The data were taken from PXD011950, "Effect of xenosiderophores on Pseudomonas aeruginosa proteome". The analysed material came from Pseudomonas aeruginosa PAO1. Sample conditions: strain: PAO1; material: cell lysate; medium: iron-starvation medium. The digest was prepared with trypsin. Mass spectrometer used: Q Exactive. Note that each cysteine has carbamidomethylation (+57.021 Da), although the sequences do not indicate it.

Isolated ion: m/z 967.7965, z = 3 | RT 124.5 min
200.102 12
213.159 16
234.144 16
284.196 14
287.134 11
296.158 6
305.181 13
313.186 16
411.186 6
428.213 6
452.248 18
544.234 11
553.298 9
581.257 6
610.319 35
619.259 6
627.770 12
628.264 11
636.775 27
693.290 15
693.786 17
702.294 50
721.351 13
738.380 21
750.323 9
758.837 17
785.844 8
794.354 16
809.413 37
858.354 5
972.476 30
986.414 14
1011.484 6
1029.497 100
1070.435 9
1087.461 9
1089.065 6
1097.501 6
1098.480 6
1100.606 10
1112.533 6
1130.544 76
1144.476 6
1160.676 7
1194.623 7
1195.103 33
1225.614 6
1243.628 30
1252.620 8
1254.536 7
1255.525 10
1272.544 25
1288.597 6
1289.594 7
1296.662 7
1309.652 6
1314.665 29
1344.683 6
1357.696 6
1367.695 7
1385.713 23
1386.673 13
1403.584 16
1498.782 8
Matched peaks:
234.144	y2 +SK
305.181	y3 +A
452.248	y4 +F
553.298	y5 +T
610.319	y6 +G
738.380	y7 +Q
809.413	y8 +A
972.476	y9 +Y
1029.497	y10 +G
1130.544	y11 +T
1243.628	y12 +L
1314.665	y13 +A
1385.713	y14 +A
1498.782	y15 +L
200.102	b2 +QA
313.186	b3 +I
428.213	b4 +D
858.354	b8
986.414	b9 +Q
1087.461	b10 +T
1144.476	b11 +G
1272.544	b12 +Q
1403.584	b13 +M
721.351	y7-NH3
1011.484	y10-H2O
1112.533	y11-H2O
1225.614	y12-H2O
1296.662	y13-H2O
1367.695	y14-H2O
296.158	b3-NH3
411.186	b4-NH3
1070.435	b10-NH3
1254.536	b12-H2O
1255.525	b12-NH3
287.134	int. QTG
Best match: QAIDSDNNQTGQMLAALTGYAQGTFASK
Certainty: 99%
Formula: C122H193N35O45S; Calculated monoisotopic mass: 2900.3611 Da; Precursor mass error: +2.3 ppm; Intensity explained: 64%; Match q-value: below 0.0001; From protein: Electron transfer flavoprotein subunit beta (etfB, Q9HZP6); Location: 118-145; Organism: Pseudomonas aeruginosa; Observed mass: 2900.368 Da